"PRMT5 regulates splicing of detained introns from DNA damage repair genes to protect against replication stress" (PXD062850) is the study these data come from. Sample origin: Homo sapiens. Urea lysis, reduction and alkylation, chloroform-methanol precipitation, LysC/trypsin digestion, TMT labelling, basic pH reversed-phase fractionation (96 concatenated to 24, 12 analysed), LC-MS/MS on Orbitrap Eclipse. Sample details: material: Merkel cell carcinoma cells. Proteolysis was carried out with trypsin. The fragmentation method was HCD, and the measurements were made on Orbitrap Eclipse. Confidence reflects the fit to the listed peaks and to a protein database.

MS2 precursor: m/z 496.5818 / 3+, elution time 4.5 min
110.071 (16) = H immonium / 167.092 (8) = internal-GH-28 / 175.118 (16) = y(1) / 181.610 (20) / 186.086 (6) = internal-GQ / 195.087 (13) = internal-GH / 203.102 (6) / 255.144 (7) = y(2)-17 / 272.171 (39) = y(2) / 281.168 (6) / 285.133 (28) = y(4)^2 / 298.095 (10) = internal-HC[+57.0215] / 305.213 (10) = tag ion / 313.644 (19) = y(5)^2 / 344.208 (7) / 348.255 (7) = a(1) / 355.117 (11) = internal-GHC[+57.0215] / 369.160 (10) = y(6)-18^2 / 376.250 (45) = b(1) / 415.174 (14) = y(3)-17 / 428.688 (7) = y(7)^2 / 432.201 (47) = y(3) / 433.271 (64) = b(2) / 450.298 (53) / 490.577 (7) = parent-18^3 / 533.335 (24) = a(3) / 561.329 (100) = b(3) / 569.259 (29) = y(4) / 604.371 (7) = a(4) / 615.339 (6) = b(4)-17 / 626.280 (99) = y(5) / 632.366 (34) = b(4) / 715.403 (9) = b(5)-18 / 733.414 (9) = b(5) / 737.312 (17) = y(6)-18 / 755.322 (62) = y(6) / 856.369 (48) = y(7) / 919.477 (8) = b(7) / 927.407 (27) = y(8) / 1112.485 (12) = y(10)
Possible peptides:
1) [+304.2071]-AGQATEGHC[+57.0215]PR: 99%
Modified residues: a TMTpro tag on the N-terminus and carbamidomethylation on C9 | Molecular formula: C54[13C]7H99N19[15N]2O20S | Mass error: -2.4 ppm | Share of listed intensity explained: 90% | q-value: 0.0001 | Protein match: Selenocysteine-specific elongation factor (EEFSEC, P57772) | Measured neutral mass: 1486.724 Da | Stretches of unproven order: none